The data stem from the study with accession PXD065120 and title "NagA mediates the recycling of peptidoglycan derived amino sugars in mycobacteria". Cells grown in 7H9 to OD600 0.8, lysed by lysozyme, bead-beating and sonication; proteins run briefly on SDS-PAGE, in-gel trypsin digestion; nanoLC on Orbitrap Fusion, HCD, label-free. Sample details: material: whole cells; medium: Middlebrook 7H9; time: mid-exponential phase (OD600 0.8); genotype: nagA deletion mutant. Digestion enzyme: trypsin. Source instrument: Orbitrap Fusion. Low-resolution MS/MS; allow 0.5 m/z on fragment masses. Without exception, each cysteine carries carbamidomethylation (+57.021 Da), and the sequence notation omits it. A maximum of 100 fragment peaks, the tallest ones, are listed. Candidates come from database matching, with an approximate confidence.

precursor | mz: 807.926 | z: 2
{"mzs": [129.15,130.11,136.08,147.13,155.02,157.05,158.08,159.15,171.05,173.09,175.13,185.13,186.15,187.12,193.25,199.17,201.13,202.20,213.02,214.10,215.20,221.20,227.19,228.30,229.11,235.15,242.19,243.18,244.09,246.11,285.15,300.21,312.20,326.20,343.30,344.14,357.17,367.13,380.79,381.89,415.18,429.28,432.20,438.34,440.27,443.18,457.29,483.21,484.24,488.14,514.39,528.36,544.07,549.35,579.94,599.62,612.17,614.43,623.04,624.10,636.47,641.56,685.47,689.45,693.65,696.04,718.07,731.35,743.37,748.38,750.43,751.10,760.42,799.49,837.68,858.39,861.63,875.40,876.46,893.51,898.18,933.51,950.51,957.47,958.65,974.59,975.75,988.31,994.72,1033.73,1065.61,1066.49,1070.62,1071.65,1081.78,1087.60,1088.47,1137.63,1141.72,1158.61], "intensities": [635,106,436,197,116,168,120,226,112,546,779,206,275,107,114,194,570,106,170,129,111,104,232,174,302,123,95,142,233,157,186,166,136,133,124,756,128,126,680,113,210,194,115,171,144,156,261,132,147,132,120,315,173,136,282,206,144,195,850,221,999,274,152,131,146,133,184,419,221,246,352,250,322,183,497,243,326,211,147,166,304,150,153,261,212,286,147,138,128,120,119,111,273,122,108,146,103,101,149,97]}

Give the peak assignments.
| m/z | ion |
|---|---|
| 175.13 | y1 +R |
| 432.20 | y3 +TR |
| 689.45 | y5 +QE |
| 760.42 | y6 +A |
| 875.40 | y7 +D |
| 438.34 | y7(2+) |
| 974.59 | y8 +V |
| 1087.60 | y9 +L |
| 1158.61 | y10 +A |
| 579.94 | y10(2+) |
| 636.47 | y11(2+) +I |
| 750.43 | y13(2+) +LD |
| 229.11 | b2 +DL |
| 344.14 | b3 +D |
| 457.29 | b4 +I |
| 528.36 | b5 +A |
| 743.37 | y6-NH3 |
| 858.39 | y7-NH3 |
| 957.47 | y8-NH3 |
| 1070.62 | y9-NH3 |
| 326.20 | b3-H2O |
| 201.13 | a2 |
| 429.28 | a4 |
| 876.46 | y7 13C |
| 975.75 | y8 13C |
| 1071.65 | y9-NH3 13C |
| 1088.47 | y9 13C |

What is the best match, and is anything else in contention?
DLDIALVDAQETRR
Chance of being right: 99%

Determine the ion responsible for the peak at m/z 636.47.
The peak at m/z 636.47 belongs to y11(2+), i.e. the last 11 residues (IALVDAQETRR), charge 2+.